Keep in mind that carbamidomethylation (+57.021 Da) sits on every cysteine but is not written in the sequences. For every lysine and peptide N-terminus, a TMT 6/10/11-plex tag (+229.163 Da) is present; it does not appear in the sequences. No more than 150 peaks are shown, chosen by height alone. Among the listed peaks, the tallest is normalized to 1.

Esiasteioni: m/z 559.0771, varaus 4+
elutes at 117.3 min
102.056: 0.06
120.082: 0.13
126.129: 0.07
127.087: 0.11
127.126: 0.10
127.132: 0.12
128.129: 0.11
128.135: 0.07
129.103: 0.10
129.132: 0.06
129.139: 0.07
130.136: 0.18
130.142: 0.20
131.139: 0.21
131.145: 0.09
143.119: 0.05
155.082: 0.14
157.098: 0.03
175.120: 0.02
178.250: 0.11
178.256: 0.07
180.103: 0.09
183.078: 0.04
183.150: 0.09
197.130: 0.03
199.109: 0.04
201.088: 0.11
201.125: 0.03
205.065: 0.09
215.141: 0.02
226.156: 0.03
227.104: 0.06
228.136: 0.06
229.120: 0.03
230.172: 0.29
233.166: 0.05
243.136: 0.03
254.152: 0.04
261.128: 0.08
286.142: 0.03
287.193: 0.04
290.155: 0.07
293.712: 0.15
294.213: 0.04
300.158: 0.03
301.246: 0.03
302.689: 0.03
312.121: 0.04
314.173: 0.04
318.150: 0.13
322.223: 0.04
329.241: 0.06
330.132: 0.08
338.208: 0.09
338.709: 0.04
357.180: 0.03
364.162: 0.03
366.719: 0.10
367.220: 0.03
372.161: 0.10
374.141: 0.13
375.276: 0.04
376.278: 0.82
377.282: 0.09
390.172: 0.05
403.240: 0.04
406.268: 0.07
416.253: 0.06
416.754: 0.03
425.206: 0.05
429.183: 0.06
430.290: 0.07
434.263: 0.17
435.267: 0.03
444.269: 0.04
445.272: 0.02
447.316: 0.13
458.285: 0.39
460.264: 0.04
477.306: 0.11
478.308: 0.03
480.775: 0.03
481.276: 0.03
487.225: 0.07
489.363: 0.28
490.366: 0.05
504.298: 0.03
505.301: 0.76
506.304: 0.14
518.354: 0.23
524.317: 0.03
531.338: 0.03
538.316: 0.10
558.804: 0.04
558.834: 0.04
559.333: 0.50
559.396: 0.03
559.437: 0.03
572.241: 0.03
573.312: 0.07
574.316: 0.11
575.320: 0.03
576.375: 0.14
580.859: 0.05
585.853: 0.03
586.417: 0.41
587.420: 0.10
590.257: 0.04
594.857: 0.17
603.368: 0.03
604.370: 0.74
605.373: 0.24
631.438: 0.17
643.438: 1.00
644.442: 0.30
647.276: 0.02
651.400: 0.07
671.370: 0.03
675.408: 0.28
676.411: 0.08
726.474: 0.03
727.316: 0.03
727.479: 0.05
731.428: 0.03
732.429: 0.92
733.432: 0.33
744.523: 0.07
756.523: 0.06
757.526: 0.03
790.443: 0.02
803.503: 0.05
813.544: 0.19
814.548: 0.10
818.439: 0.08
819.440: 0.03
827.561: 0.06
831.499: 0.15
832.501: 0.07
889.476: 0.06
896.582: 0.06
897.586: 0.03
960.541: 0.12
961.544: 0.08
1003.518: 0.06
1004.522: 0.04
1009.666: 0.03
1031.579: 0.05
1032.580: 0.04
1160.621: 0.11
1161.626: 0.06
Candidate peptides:
1. GFAVAGVEAELM[Oxidation]GIGPIK: firm, 99%
Calculated mass: 2232.2594 Da; Explained intensity: 71%; Protein's organism: Desulfitobacterium hafniense; Measured neutral mass: 2232.279 Da
Fragment annotation:
imm E: 102.056
imm F: 120.082
reporter ion: 126.129
GP-CO internal: 127.087
reporter ion: 127.126
reporter ion: 127.132
reporter ion: 128.129
reporter ion: 128.135
GV-CO internal: 129.103
reporter ion: 129.132
reporter ion: 129.139
reporter ion: 130.136
reporter ion: 130.142
reporter ion: 131.139
reporter ion: 131.145
GP internal: 155.082
GV internal: 157.098
EA-H2O internal: 183.078
EA internal: 201.088
VE-CO internal: 201.125
M[Oxidation]G internal: 205.065
EL-CO internal: 215.141
VAG internal: 228.136
VE internal: 229.120
tag ion: 230.172
EL internal: 243.136
LM[Oxidation] internal: 261.128
GVE internal: 286.142
b1: 287.193
y3++: 293.712
y3++ iso1: 294.213
VEA internal: 300.158
EAE-H2O internal: 312.121
AEL internal: 314.173
LM[Oxidation]G internal: 318.150
y4++: 322.223
EAE internal: 330.132
AGVE internal: 357.180
ELM[Oxidation]-H2O internal: 372.161
y1: 376.278
y1 iso1: 377.282
ELM[Oxidation] internal: 390.172
a2: 406.268
b2-H2O: 416.253
b2: 434.263
b2 iso1: 435.267
a3: 477.306
a3 iso1: 478.308
y2: 489.363
y2 iso1: 490.366
b3: 505.301
b3 iso1: 506.304
a4: 576.375
y3: 586.417
y3 iso1: 587.420
b4: 604.370
b4 iso1: 605.373
y4: 643.438
y4 iso1: 644.442
b5: 675.408
b5 iso1: 676.411
b6: 732.429
b6 iso1: 733.432
y5: 756.523
y5 iso1: 757.526
a7: 803.503
y6: 813.544
y6 iso1: 814.548
b7: 831.499
b7 iso1: 832.501
y7-CH4SO: 896.582
y7-CH4SO iso1: 897.586
b8: 960.541
b8 iso1: 961.544
y8-CH4SO: 1009.666
b9: 1031.579
b9 iso1: 1032.580
b10: 1160.621
b10 iso1: 1161.626

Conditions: The sample derives from Desulfitobacterium hafniense DCB-2. Experimental condition: strain: DCB-2; material: cells; extract: OFF-Gel peptide fraction; fraction: 02. Proteins were subjected to digestion with trypsin. Fragmentation: HCD; instrument: Orbitrap Fusion Lumos.